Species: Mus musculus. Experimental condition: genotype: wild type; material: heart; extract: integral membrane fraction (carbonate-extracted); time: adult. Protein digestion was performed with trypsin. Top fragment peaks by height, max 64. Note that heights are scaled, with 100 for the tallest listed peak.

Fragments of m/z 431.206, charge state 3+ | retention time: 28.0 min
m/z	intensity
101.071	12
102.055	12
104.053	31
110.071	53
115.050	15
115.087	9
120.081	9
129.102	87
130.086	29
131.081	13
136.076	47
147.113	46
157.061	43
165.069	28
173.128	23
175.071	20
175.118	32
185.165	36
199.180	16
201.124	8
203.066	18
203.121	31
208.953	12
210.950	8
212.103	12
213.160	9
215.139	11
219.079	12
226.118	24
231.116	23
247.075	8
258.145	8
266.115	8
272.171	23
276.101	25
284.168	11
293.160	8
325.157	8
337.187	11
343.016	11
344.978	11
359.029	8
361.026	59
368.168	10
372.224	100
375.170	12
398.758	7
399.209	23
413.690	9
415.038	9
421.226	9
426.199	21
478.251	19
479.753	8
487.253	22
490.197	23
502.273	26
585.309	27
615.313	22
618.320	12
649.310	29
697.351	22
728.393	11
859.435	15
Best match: SDMVMIHGHHK
Conf.: confident
Formula: C54H86N18O15S2 | Explained intensity: 29% | Cleavages seen: 9 of 10 | Protein's organism: Mus musculus | Observed mass: 1290.596 Da | Residues the ladder does not order: S1-D2
Matched peaks:
y1: 147.113
y2: 284.168
y3: 421.226
y4: 478.251
y5: 615.313
y6: 728.393
y7: 859.435
y8^2+: 479.753
b2: 203.066
y1-18: 129.102
y1-17: 130.086
y4-17^2+: 231.116
a2: 175.071
M immonium: 104.053
H immonium: 110.071